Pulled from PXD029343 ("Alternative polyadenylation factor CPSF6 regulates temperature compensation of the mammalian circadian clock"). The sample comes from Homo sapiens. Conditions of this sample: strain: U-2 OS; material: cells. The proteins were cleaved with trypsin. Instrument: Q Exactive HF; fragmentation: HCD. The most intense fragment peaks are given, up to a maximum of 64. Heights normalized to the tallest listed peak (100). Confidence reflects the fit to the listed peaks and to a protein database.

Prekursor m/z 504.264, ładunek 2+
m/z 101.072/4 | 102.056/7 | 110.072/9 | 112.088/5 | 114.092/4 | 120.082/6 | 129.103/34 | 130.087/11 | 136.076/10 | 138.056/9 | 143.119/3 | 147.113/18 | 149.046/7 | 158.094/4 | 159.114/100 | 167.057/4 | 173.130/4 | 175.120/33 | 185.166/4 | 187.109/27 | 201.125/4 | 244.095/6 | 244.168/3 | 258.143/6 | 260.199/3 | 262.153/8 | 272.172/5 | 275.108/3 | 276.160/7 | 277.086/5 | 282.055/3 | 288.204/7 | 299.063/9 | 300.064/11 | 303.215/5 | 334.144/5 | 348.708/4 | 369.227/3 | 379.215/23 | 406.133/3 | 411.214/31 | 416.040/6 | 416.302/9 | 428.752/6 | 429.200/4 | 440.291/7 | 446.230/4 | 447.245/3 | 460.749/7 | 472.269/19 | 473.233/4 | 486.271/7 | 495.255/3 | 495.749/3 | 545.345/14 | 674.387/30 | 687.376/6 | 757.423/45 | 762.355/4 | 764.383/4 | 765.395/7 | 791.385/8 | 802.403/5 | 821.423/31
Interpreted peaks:
| m/z | ion |
|---|---|
| 102.06 | Imm-E |
| 112.09 | Imm-R-NH3 |
| 158.09 | y1-NH3 |
| 159.11 | a2 |
| 175.12 | y1 |
| 187.11 | b2 |
| 277.09 | int(M[Oxidation]E) |
| 303.22 | y2 |
| 334.14 | b3 |
| 379.22 | y6-CH4SO^2 |
| 406.13 | int(M[Oxidation]EE) |
| 411.21 | y6^2 |
| 416.30 | y3 |
| 428.75 | y7-CH4SO^2 |
| 460.75 | y7^2 |
| 472.27 | precursor-CH4SO^2 |
| 495.26 | precursor-H2O^2 |
| 495.75 | precursor-NH3^2 |
| 545.35 | y4 |
| 674.39 | y5 |
| 757.42 | y6-CH4SO |
| 821.42 | y6 |
Shortlist: {"SVM[Oxidation]EELKR": "99%"}
Modifications: oxidation on M3; Molecular formula: C41H74N12O15S; Monoisotopic mass: 1006.5117 Da; Matched intensity: 60%; Measured neutral mass: 1006.513 Da; Order taken from the database: none